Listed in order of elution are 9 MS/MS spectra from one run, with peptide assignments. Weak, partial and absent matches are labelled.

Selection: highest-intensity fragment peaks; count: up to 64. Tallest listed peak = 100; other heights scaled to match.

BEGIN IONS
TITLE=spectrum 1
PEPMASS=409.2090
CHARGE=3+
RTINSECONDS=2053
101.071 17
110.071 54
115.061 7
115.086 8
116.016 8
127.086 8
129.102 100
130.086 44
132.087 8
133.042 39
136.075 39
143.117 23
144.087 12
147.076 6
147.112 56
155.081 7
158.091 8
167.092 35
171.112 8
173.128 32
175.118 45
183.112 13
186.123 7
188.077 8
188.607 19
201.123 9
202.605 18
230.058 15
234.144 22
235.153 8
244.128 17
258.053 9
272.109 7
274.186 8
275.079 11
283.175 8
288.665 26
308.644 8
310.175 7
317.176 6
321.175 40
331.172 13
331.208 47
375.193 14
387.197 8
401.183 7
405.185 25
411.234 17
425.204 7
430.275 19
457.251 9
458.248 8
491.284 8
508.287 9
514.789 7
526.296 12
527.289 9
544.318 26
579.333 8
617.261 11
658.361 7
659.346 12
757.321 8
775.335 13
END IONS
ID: unassigned

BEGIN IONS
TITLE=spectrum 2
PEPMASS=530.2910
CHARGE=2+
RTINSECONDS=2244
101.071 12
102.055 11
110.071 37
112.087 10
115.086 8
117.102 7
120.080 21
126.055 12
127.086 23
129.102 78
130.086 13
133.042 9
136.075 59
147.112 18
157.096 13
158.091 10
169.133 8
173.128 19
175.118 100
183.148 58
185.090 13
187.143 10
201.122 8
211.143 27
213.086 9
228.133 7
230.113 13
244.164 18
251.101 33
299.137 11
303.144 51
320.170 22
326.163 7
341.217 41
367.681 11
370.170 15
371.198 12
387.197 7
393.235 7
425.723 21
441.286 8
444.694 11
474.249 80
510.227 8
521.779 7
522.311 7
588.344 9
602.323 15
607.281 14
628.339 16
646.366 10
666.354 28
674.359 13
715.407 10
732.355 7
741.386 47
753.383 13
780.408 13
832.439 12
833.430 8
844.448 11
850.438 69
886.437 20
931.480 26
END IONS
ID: KSEIAELNR - fairly confident, 90%
Chemical formula: C44H78N14O16; Calculated mass: 1058.5720 Da; Precursor mass error: -4.3 ppm; Termini: one end was not made by the enzyme
Fragment assignments:
- E immonium, 102.06
- R-NH3 immonium, 112.09
- y1-NH3, 158.09
- y1, 175.12
- p-NH3 2+, 521.78
- y5, 602.32
- y6, 715.41
- y7, 844.45
- y8, 931.48

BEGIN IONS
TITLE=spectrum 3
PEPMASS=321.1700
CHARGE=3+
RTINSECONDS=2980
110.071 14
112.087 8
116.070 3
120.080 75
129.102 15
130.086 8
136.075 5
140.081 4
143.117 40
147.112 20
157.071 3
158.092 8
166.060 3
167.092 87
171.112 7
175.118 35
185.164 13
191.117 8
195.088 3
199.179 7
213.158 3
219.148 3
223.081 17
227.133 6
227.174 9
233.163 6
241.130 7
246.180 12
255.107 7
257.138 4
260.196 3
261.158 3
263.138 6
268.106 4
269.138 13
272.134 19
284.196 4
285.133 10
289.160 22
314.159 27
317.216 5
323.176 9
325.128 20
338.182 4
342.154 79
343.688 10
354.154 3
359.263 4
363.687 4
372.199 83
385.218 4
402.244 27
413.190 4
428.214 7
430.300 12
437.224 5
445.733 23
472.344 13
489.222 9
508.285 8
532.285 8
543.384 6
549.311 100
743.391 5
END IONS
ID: AFH[Carbamidomethyl]FLNR - fairly confident, 90%
Chemical formula: C45H64N14O10; Calculated mass: 960.4930 Da; Precursor mass error: -5.0 ppm
Fragment assignments:
- H immonium, 110.07
- R-NH3 immonium, 112.09
- F immonium, 120.08
- y1-NH3, 158.09
- y1, 175.12
- a2, 191.12
- int(FL-CO), 233.16
- int(FL), 261.16
- y2-NH3, 272.13
- y2, 289.16
- int(FH[Carbamidomethyl]-CO), 314.16
- int(FH[Carbamidomethyl]), 342.15
- y5-NH3 2+, 363.69
- y5 2+, 372.20
- y3-NH3, 385.22
- y3, 402.24
- b3, 413.19
- y6-NH3 2+, 437.22
- y6 2+, 445.73
- int(FH[Carbamidomethyl]F), 489.22
- y4-NH3, 532.29
- y4, 549.31
- y5, 743.39

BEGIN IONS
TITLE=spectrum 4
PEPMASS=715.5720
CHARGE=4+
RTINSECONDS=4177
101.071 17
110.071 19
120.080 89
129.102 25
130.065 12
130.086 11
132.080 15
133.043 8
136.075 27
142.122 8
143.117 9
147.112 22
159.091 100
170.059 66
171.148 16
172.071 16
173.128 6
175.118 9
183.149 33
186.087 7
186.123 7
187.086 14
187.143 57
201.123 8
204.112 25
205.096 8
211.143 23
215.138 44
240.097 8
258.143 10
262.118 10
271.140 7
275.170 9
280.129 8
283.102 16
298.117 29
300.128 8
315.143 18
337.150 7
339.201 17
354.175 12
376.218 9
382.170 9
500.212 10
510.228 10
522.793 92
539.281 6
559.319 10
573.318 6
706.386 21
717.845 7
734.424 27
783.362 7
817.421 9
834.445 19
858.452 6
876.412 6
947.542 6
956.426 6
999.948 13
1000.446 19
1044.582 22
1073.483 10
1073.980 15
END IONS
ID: WQEGNVFSC[Carbamidomethyl]SVMHEALHNH[Carbamidomethyl]YTQK - doubtful, 25%; else WQEGNVFSC[Carbamidomethyl]SVMHEALH[Carbamidomethyl]NHYTQK - doubtful, 25%; else WQEGNVFSC[Carbamidomethyl]SVMH[Carbamidomethyl]EALHNHYTQK - doubtful, 20%
Fragment assignments, taking the likeliest candidate:
- Q immonium, 101.07
- H immonium, 110.07
- F immonium, 120.08
- y1-H2O, 129.10
- y1-NH3, 130.09
- C(cam) immonium, 133.04
- Y immonium, 136.08
- y1, 147.11
- W immonium, 159.09
- y2-NH3, 258.14
- int(GNV), 271.14
- y2, 275.17
- b2-NH3, 298.12
- b2, 315.14
- y3, 376.22
- y4, 539.28
- y11 2+, 717.85
- y12 2+, 783.36
- y14 2+, 876.41
- y15 2+, 956.43
- y16 2+, 999.95
- y16 2+ isotope, 1000.45
- y17 2+, 1073.48
- y17 2+ isotope, 1073.98

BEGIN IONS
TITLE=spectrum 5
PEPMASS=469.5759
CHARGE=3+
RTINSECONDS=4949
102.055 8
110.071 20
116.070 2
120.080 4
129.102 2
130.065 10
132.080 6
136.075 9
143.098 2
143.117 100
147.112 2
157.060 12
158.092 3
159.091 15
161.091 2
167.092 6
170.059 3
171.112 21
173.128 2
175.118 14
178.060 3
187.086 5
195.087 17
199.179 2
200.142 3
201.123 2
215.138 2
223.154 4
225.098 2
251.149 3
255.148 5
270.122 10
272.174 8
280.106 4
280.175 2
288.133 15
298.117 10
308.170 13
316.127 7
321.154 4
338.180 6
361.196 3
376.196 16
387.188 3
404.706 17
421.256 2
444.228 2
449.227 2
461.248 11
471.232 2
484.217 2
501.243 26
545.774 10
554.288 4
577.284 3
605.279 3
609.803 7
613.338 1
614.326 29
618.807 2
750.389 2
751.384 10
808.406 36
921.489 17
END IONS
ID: not identified

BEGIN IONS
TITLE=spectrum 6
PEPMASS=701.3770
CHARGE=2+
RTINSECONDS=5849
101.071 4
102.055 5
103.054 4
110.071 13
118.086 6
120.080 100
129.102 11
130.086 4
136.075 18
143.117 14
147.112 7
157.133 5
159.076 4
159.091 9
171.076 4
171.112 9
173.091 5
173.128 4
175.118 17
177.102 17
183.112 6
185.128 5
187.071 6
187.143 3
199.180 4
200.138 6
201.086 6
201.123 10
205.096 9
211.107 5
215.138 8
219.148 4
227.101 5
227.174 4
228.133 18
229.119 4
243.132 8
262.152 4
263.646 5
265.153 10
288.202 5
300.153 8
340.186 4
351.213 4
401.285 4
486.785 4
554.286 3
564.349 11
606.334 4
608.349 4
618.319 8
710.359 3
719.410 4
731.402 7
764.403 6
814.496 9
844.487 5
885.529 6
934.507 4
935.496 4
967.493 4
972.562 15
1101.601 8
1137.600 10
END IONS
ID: LNLSPHGTFLGFV - tentative, 45%
Fragment assignments:
- H immonium, 110.07
- y1, 118.09
- F immonium, 120.08
- a2, 200.14
- b2-NH3, 211.11
- b2, 228.13
- y2, 265.15
- b9, 967.49
- b11, 1137.60

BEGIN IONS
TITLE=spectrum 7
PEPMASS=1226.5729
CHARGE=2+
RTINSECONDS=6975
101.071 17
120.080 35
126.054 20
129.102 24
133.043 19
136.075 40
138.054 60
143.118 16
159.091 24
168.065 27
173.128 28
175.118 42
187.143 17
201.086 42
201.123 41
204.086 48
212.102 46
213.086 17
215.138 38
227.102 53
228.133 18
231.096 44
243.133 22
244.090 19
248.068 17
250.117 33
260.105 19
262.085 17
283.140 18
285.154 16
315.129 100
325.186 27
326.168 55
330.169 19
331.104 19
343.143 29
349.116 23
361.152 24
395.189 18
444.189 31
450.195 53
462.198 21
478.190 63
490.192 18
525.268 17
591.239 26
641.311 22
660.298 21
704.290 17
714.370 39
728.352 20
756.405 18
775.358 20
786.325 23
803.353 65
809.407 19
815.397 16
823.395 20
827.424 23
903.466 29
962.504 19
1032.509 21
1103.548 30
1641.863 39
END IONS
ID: AENYPEVSIDQVGQVLTC[Carbamidomethyl]SLET - fairly confident, 85%
Chemical formula: C104H166N26O40S; Calculated mass: 2451.1475 Da; Precursor mass error: -6.6 ppm; Termini: one end was not made by the enzyme
Fragment assignments:
- Q immonium, 101.07
- C(cam) immonium, 133.04
- Y immonium, 136.08
- b2, 201.09
- y2-H2O, 231.10
- int(QVG), 285.15
- b3, 315.13
- int(PEV), 326.17
- int(TC[Carbamidomethyl]S-H2O), 331.10
- int(C[Carbamidomethyl]SL-H2O), 343.14
- int(TC[Carbamidomethyl]S), 349.12
- int(C[Carbamidomethyl]SL), 361.15
- a4, 450.20
- int(LTC[Carbamidomethyl]S), 462.20
- b4, 478.19
- int(C[Carbamidomethyl]SLE), 490.19
- y5-H2O, 591.24
- int(PEVSID), 641.31
- b6, 704.29
- a7, 775.36
- b7-NH3, 786.33
- b7, 803.35
- y9-H2O, 1032.51

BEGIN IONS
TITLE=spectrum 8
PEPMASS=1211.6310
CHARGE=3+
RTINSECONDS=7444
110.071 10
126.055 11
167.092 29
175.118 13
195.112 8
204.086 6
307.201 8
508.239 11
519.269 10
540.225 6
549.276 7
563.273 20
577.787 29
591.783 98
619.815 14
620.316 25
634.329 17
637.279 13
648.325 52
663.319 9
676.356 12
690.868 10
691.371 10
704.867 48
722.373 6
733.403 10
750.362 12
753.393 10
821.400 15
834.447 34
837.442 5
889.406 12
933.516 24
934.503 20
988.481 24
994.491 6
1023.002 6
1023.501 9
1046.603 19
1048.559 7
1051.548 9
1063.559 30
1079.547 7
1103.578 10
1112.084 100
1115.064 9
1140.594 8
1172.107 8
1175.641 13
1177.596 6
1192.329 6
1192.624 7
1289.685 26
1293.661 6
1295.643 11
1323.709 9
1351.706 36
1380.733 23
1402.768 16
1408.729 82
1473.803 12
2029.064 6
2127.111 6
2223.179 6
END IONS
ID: C[Carbamidomethyl]IPPPNVTGSLHIGHALTVAIQDALVRWHRM[Oxidation]R at M+1 - doubtful, 15%; else LSTSTN[Deamidated]GVAFM[Oxidation]GILDGRPGNPLQNLQHVNLKAPR - doubtful, 15%; else LSTSTNGVAFM[Oxidation]GILDGRPGNPLQN[Deamidated]LQHVNLKAPR - doubtful, 10%; else LSTSTNGVAFM[Oxidation]GILDGRPGNPLQNLQHVN[Deamidated]LKAPR - doubtful, 10%
Fragment assignments, taking the likeliest candidate:
- H immonium, 110.07
- y1, 175.12
- b14 2+, 722.37
- y13 2+, 834.45
- y15 2+, 934.50

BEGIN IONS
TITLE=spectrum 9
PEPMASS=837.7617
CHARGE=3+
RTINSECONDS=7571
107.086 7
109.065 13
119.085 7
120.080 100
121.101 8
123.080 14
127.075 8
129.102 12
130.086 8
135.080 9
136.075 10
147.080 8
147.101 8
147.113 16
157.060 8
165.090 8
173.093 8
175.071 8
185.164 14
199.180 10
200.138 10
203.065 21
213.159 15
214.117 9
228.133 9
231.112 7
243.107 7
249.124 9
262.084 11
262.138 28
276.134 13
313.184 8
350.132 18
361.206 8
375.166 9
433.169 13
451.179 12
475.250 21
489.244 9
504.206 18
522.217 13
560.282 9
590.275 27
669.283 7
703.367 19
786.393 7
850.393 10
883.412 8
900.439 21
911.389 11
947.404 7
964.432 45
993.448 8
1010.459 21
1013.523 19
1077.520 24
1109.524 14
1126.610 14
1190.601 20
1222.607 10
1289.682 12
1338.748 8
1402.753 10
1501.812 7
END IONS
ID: SDFTAFQNVVLVLLNM[Oxidation]LDNVDK - confident, 99%
Chemical formula: C112H179N27O36S; Calculated mass: 2510.2727 Da; Precursor mass error: -3.7 ppm; Termini: one end was not made by the enzyme
Fragment assignments:
- F immonium, 120.08
- y1-H2O, 129.10
- y1-NH3, 130.09
- y1, 147.11
- int(TA), 173.09
- a2, 175.07
- int(VL-CO), 185.16
- int(LN-CO), 200.14
- b2, 203.07
- int(VL), 213.16
- int(NV), 214.12
- int(LN), 228.13
- int(FT-H2O), 231.11
- int(QN), 243.11
- int(FT), 249.12
- int(NM[Oxidation]), 262.08
- y2, 262.14
- int(FQ), 276.13
- int(NVV), 313.18
- b3, 350.13
- y3, 361.21
- int(LNM[Oxidation]), 375.17
- b4-H2O, 433.17
- b4, 451.18
- y4, 475.25
- int(FQNV), 489.24
- b5-H2O, 504.21
- b5, 522.22
- y5, 590.28
- b6, 669.28
- y6, 703.37
- y7-CH4SO, 786.39
- y7, 850.39
- y8-CH4SO, 900.44
- b8, 911.39
- y8-NH3, 947.40
- y8, 964.43
- b9, 1010.46
- y9-CH4SO, 1013.52
- y9, 1077.52
- b10, 1109.52
- y10-CH4SO, 1126.61
- y10, 1190.60
- b11, 1222.61
- y11, 1289.68
- y12-CH4SO, 1338.75
- y12, 1402.75
- y13, 1501.81

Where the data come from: Species in the dataset: Mycobacterium tuberculosis and Homo sapiens. Sample conditions: extract: FASP tryptic digest. The protein sample was treated with trypsin for digestion. Acquisition: HCD on Q Exactive.